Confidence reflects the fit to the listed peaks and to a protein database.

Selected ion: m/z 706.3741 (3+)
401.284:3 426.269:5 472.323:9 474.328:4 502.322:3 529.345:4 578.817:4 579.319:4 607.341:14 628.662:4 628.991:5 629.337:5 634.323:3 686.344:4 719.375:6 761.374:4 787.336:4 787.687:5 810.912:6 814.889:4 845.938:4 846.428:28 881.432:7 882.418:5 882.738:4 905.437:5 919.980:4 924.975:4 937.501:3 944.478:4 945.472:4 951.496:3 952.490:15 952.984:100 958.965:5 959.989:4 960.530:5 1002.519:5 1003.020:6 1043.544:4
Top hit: IVGGVAVIN(deam)VGAATETEMKEK (confidence 70%)
Observed mass: 2116.100 Da
Fragment annotation: y19 2+ at 952.984; y16 2+ at 846.428; y20 2+ 13C at 1003.020; y15 2+ at 810.912; b5 at 426.269; y20 2+ at 1002.519; y14 2+ at 761.374; y19-NH3 2+ at 944.478

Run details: The proteins were cleaved with trypsin. The instrument in this experiment was LTQ Orbitrap Velos; ions were fragmented by CID.